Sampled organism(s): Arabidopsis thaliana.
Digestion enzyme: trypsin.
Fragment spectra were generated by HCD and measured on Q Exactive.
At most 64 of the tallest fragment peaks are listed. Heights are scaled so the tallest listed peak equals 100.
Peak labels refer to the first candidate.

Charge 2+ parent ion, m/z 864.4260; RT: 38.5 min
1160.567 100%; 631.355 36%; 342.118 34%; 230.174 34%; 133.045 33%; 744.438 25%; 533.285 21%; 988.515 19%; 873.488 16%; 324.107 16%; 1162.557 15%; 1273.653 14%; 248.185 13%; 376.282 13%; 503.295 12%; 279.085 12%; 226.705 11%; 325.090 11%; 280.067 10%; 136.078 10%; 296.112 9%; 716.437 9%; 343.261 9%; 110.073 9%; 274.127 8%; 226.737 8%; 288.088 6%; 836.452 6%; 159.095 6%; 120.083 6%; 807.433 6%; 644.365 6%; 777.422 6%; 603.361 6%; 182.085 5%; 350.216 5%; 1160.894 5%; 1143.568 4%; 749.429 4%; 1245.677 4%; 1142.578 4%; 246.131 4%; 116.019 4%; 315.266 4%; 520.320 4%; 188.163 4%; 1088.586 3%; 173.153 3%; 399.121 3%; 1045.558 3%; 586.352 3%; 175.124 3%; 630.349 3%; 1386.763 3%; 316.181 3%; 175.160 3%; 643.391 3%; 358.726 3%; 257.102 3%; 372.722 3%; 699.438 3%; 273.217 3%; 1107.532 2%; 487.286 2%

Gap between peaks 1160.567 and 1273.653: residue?
A gap of 113.086 fits leucine or isoleucine (L/I), residue mass 113.084.

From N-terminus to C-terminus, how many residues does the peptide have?
12 amino acid residues.

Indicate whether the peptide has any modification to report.
Yes, it is modified: a TMT 6/10/11-plex tag on the N-terminus, carbamidomethylation on C2 and carbamidomethylation on C11.

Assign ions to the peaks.
133.045 = C(cam) immonium, 136.078 = Y immonium, 182.085 = y1, 230.174 = whole tag, 246.131 = internal-IC[+57.0215]-CO, 274.127 = internal-IC[+57.0215], 288.088 = internal-DGD, 315.266 = a1, 324.107 = y2-H2O, 342.118 = y2, 343.261 = b1, 503.295 = b2, 603.361 = a3, 631.355 = b3, 716.437 = a4, 744.438 = b4, 873.488 = b5, 988.515 = b6, 1160.567 = b8, 1273.653 = b9

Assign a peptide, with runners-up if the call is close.
[+229.1629]-LC[+57.0215]QIEDGDIIC[+57.0215]Y
Probability: 99%

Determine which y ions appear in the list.
y1 and y2.

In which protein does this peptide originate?
Ubiquitin C-terminal hydrolase 13 (UBP13, Q84WU2), residues 763 to 774; the same sequence is also encoded elsewhere (other genes: 3).

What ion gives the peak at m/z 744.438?
Assignment for m/z 744.438: b4, i.e. the first 4 residues (LCQI), charge 1+.